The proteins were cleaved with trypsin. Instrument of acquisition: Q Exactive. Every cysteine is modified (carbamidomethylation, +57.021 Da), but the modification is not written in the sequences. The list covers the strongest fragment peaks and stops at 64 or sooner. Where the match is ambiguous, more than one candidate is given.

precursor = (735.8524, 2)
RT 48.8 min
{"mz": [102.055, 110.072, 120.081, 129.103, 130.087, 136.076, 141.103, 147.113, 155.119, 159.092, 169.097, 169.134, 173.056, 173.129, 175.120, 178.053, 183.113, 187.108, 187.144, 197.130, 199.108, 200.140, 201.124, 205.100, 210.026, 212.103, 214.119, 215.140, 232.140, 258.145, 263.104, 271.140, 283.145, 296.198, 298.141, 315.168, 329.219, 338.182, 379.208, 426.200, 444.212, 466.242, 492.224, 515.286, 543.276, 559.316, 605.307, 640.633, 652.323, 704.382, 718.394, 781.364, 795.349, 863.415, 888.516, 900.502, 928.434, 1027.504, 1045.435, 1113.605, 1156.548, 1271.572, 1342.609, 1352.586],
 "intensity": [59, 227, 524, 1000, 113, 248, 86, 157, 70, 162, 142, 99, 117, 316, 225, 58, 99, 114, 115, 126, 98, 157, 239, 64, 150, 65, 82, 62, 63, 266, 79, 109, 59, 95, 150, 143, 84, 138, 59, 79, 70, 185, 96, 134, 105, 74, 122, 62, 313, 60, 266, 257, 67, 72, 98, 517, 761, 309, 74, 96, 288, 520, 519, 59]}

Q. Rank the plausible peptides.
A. KADEVFEWSFGR - 0.99

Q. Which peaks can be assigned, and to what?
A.
- 928.43: y7
- 120.08: immonium F
- 1271.57: y10
- 1342.61: y11
- 652.32: y5
- 1027.50: y8
- 1156.55: y9
- 781.36: y6
- 175.12: y1
- 466.24: y4
- 159.09: immonium W
- 200.14: b2
- 298.14: b3-NH3
- 315.17: b3
- 515.29: a5
- 543.28: b5
- 183.11: b2-NH3
- 426.20: b4-H2O
- 444.21: b4
- 205.10: int FG
- 232.14: y2
- 102.06: immonium E
- 379.21: y3

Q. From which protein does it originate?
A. 1-alkyl-2-acetylglycerophosphocholine esterase (MDCFG202_LOCUS31873, A0A9N8R7Z1, Gibberella zeae), residues 181 to 192 (shared; other genes: 1).

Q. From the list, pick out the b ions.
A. b2, b3, b4 and b5.